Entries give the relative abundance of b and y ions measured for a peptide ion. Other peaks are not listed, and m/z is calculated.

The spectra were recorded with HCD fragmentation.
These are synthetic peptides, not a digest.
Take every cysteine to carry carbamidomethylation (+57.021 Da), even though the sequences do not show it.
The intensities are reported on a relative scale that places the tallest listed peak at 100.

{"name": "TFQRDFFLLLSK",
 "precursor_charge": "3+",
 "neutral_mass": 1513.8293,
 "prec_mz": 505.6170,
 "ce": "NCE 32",
 "mzs": [147.113,230.660,234.145,249.123,267.145,287.202,324.659,347.229,360.736,398.193,460.313,471.727,528.269,533.283,569.835,573.397,633.864,648.310,707.398,720.465,795.378,867.534,942.447,982.561,1055.531,1168.615],
 "intensities": [25,2,86,14,2,3,5,51,1,4,55,3,1,2,9,49,100,23,44,16,36,3,28,2,11,3],
 "assignment": ["y1","y4++","y2","b2","b4++","y5++","b5++","y3","y6++","b6++","y4","b7++","b8++","b4","y9++","y5","y10++","b5","y11++","y6","b6","y7","b7","y8","b8","b9"]}

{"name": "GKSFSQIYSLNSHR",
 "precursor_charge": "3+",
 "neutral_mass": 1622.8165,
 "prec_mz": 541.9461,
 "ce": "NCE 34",
 "mzs": [137.081,175.119,186.124,200.109,257.130,273.156,312.178,313.672,318.161,357.188,374.703,399.210,420.224,438.720,495.262,499.751,507.256,513.253,559.291,602.807,626.337,635.315,676.341,713.369,719.857,748.399,876.432,911.462,989.516,998.494,1117.575,1204.607],
 "intensities": [6,32,31,3,5,5,12,7,4,9,2,25,8,11,4,2,6,73,3,9,36,29,4,100,9,27,70,3,13,4,2,4],
 "assignment": ["b3++","y1","b2","y3++","y4++","b3","y2","y5++","b6++","y6++","b7++","y3","b4","y7++","y8++","b9++","b5","y4","y9++","y10++","y5","b6","y11++","y6","y12++","b7","y7","b8","y8","b9","y9","y10"]}

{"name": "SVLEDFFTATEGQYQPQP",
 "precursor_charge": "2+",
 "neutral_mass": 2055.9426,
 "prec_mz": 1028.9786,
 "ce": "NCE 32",
 "mzs": [116.071,187.108,244.129,300.192,341.182,429.234,544.261,691.330,838.398,939.446,1010.483],
 "intensities": [12,15,9,10,100,7,9,9,10,7,7],
 "assignment": ["y1","b2","y2","b3","y3","b4","b5","b6","b7","b8","b9"]}

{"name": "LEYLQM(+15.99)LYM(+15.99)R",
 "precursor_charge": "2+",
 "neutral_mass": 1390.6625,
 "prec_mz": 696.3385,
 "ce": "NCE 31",
 "mzs": [175.119,243.134,322.154,406.197,437.202,485.218,493.744,519.281,575.275,598.302,639.797,647.340,745.337,794.375,873.396,907.459,986.480,1149.543,1278.586],
 "intensities": [12,100,13,51,12,29,11,5,15,23,1,3,38,3,64,1,31,28,3],
 "assignment": ["y1","b2","y2","b3","y6++","y3","y7++","b4","y8++","y4","y9++","b5","y5","b6","y6","b7","y7","y8","y9"]}

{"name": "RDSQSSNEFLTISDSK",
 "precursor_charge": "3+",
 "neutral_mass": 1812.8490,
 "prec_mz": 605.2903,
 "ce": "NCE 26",
 "mzs": [147.113,234.145,325.671,349.172,382.213,436.204,452.691,487.226,526.226,549.288,574.258,582.768,633.291,650.336,661.290,763.420,775.333,904.375,910.488,1039.531,1051.444,1153.573,1164.528],
 "intensities": [3,16,2,8,5,27,53,15,10,34,21,5,10,100,19,72,22,68,34,9,35,3,3],
 "assignment": ["y1","y2","y6++","y3","y7++","y4","b8++","b4","b9++","y5","b5","b10++","b11++","y6","b6","y7","b7","b8","y8","y9","b9","y10","b10"]}

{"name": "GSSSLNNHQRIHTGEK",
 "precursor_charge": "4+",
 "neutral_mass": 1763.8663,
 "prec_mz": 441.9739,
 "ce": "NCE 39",
 "mzs": [145.061,147.113,276.155,286.145,333.177,369.200,407.215,420.738,434.225,445.229,482.924,484.767,511.934,553.297,571.283,597.802,610.318,667.340,684.367,723.882,767.398,840.469,968.527,1105.586],
 "intensities": [72,97,16,5,59,11,12,9,100,12,16,37,6,59,42,6,34,86,9,22,11,22,23,9],
 "assignment": ["b2","y1","y2","y5++","y3","y9+++","y10+++","y7++","y4","y11+++","y12+++","y8++","y13+++","y9++","y5","b11++","y10++","y11++","y6","y12++","y13++","y7","y8","y9"]}

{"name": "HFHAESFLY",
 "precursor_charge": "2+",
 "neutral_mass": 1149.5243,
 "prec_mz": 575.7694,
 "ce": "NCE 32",
 "mzs": [182.081,247.119,285.135,295.165,311.640,355.156,422.194,428.690,485.233,493.231,622.273,709.305,856.374,969.458],
 "intensities": [76,7,19,37,44,100,19,33,12,16,32,64,70,14],
 "assignment": ["y1","b4++","b2","y2","b5++","b6++","b3","b7++","b8++","b4","b5","b6","b7","b8"]}

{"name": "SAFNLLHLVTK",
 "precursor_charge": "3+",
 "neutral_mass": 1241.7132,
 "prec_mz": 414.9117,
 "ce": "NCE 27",
 "mzs": [147.113,159.076,248.160,299.190,306.145,347.229,355.732,412.274,420.188,460.313,469.295,533.272,542.829,548.811,578.348,597.372,710.456,823.540,937.583],
 "intensities": [19,67,32,10,2,17,10,20,2,24,48,2,100,1,17,65,63,37,20],
 "assignment": ["y1","b2","y2","y5++","b3","y3","y6++","y7++","b4","y4","y8++","b5","y9++","b10++","y10++","y5","y6","y7","y8"]}

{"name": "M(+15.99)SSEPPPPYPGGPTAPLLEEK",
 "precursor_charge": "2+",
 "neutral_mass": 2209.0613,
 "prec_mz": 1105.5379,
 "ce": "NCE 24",
 "mzs": [147.113,235.075,276.155,322.107,405.198,451.149,518.282,548.202,631.366,645.255,728.419,734.888,742.308,783.414,799.456,831.940,839.360,880.467,900.504,944.988,988.504,997.556,1002.424,1054.578,1099.476,1111.599,1156.498,1208.652,1213.519,1310.572,1371.715,1411.620,1468.768,1482.657,1565.821,1662.874,1692.794,1759.927,1805.878,1888.969,1934.920],
 "intensities": [1,2,2,1,2,4,1,3,1,3,8,1,1,6,1,5,1,100,1,1,1,1,6,1,1,1,1,11,1,1,1,1,2,2,5,5,1,4,1,1,1],
 "assignment": ["y1","b2","y2","b3","y3","b4","y4","b5","y5","b6","y6","y14++","b7","y15++","y7","y16++","b8","y17++","y8","y18++","y19++","y9","b9","y10","b10","y11","b11","y12","b12","b13","y13","b14","y14","b15","y15","y16","b17","y17","b18","y18","b19"]}